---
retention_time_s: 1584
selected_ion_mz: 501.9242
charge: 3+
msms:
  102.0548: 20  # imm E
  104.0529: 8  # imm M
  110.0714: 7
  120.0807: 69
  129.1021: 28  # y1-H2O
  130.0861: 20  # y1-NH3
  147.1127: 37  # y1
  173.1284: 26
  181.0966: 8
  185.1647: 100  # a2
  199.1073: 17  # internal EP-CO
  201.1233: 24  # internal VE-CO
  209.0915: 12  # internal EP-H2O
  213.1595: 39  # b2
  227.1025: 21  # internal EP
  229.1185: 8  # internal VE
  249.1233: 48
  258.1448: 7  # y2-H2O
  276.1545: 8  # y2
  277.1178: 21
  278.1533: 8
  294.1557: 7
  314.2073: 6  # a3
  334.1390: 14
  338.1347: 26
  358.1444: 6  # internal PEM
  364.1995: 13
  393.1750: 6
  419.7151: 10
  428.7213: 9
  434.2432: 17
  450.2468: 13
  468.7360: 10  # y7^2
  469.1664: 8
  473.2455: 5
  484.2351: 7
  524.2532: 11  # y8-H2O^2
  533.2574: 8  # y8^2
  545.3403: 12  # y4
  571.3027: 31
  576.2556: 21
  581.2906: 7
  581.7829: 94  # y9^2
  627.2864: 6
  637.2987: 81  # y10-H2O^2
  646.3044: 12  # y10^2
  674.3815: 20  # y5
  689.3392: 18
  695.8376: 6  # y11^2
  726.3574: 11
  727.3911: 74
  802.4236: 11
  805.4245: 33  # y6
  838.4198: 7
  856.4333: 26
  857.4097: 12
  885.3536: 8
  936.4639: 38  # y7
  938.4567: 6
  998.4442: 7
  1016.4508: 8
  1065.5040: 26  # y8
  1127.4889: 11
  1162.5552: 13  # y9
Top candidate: LVEPEMMERIEK (0.99)
Modified residues: none | Chemical formula: C64H110N16O21S2 | Matched intensity: 55% | Bond coverage: 10 of 11 | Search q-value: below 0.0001 | Protein: Phosphoribosylamine--glycine ligase (purD, B2UN65) | Position in protein: 233-244 | Taxon: Akkermansia muciniphila | Residues whose order the peaks leave open: R9-I10

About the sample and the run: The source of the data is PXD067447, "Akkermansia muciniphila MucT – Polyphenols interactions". This one is from Akkermansia muciniphila ATCC BAA-835. Protease used: trypsin. The instrument was Orbitrap Exploris 480, and the fragmentation method was HCD.